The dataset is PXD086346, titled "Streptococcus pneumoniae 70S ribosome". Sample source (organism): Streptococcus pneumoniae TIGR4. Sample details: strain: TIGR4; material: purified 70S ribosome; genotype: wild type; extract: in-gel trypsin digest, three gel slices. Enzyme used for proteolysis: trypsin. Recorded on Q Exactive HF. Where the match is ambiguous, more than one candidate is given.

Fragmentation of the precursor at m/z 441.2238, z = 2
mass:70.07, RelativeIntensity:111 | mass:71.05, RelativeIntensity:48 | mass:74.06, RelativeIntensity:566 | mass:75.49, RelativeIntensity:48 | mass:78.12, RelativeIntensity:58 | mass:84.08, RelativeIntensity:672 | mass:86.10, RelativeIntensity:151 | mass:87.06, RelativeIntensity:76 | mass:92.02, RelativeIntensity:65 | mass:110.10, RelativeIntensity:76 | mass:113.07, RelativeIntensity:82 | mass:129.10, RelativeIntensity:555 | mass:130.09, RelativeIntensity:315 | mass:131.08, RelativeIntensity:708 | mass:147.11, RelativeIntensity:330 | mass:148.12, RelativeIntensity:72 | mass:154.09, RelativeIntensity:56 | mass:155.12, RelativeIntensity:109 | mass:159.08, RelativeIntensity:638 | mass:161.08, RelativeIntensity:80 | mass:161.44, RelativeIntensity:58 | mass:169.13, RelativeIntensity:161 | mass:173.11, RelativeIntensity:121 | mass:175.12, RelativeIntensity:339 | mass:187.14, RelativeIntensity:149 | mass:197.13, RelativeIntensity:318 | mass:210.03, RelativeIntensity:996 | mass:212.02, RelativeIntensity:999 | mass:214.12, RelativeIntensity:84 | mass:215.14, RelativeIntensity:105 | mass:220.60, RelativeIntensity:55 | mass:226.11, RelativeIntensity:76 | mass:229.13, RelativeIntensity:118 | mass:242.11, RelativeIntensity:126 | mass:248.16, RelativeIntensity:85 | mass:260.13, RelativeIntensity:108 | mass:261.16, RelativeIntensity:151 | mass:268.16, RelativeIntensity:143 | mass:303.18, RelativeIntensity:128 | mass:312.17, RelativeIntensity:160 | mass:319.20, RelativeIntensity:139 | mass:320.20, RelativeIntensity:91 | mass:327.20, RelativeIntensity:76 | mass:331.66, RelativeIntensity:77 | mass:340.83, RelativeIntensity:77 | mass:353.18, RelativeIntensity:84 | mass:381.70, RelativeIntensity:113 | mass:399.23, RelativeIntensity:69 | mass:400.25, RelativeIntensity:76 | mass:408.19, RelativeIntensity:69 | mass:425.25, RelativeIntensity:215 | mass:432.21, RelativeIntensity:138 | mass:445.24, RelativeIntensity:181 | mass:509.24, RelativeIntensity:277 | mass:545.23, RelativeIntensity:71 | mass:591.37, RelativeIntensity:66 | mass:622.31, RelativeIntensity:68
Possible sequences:
* TGTLTM[Oxidation]NK - 99%
Molecular formula: C35H64N10O14S
Calculated monoisotopic mass: 880.4324 Da
Bonds covered: 6 of 7
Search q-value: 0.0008
Fragment annotation: 147.11 (y1 +K), 261.16 (y2 +N), 408.19 (y3 +M[Oxidation]), 509.24 (y4 +T), 159.08 (b2 +TG), 260.13 (b3 +T), 129.10 (y1-H2O), 130.09 (y1-NH3), 445.24 (y4-CH4SO), 353.18 (y6-H2O 2+), 381.70 (y7-H2O 2+), 242.11 (b3-H2O), 74.06 (a1), 131.08 (a2), 86.10 (immonium L/I), 87.06 (immonium N)